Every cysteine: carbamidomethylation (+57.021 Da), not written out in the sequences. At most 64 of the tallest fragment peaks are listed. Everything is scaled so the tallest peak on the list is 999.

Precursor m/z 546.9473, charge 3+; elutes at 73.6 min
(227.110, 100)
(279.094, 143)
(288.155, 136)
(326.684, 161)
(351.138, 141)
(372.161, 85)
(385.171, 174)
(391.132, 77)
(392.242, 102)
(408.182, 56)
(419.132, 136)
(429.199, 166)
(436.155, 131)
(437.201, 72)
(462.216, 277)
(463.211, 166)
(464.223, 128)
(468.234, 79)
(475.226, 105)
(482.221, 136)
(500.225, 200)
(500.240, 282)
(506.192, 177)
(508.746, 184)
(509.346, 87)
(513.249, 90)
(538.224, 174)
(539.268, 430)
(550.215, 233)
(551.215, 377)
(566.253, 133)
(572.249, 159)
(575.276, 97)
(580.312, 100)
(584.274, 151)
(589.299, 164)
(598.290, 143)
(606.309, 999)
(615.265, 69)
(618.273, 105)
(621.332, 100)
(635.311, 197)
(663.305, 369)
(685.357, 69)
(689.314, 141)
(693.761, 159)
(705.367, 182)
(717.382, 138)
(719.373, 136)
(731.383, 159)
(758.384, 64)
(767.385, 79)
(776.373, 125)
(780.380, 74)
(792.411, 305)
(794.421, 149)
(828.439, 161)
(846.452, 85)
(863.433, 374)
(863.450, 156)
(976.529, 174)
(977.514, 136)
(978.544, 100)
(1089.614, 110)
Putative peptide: AEYDAILASVTDATAK - high
PTMs: none | Calculated mass: 1637.8148 Da | Precursor error: +3.2 ppm | Backbone bonds with an ion: 6 of 15 | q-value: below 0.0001 | Protein: Substrate import-associated zinc metallohydrolase lipoprotein (SAMN05444388_11093, A0A1M5SS23) | Location: 234-249 | Organism: Flavobacterium johnsoniae
Labelled peaks:
- 288.155: internal SVT
- 550.215: b5
- 606.309: y6
- 663.305: b6
- 705.367: y7
- 758.384: b7-18
- 776.373: b7
- 792.411: y8
- 863.450: y9
- 976.529: y10
- 1089.614: y11

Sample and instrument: The sample was obtained from Flavobacterium johnsoniae. The sample: medium: CYE medium. Protease for the digest: trypsin. Tandem mass spectra were obtained on timsTOF Pro.